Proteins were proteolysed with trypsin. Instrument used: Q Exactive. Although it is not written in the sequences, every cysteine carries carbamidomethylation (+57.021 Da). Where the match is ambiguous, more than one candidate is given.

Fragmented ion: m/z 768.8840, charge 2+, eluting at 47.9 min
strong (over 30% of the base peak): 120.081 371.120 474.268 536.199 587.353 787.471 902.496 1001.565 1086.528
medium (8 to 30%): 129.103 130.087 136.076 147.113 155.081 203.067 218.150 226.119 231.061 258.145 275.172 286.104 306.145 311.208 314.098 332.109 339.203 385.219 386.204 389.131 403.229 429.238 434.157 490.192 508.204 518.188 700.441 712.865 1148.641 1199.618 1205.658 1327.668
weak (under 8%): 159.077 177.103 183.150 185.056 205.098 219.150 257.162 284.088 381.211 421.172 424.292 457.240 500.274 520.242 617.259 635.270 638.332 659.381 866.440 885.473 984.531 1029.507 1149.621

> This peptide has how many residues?
14 residues long.

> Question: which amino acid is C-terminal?
Lysine (K).

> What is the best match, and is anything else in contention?
DDTGFVDSLLAQQK
Match probability: 0.99
Could also be: none close

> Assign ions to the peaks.
147.11 y_1, 275.17 y_2, 403.23 y_3, 474.27 y_4, 587.35 y_5, 700.44 y_6, 787.47 y_7, 902.50 y_8, 1001.57 y_9, 1148.64 y_10, 1205.66 y_11, 231.06 b_2, 332.11 b_3, 389.13 b_4, 536.20 b_5, 635.27 b_6, 129.10 y_1-18, 130.09 y_1-17, 257.16 y_2-18, 258.15 y_2-17, 385.22 y_3-18, 386.20 y_3-17, 457.24 y_4-17, 885.47 y_8-17, 984.53 y_9-17, 314.10 b_3-18, 371.12 b_4-18, 518.19 b_5-18, 617.26 b_6-18, 203.07 a_2, 508.20 a_5, 159.08 TG internal, 177.10 GF-28 internal, 205.10 GF internal, 306.15 TGF internal, 421.17 DTGF internal, 429.24 DSLL internal, 120.08 Imm-F

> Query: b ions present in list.
b2, b3, b4, b5 and b6.

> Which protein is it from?
Porin (BGV66_11300, A0ABD6Q5T9, Burkholderia ubonensis), residues 257 to 270; the same sequence is also encoded elsewhere (other genes: 2).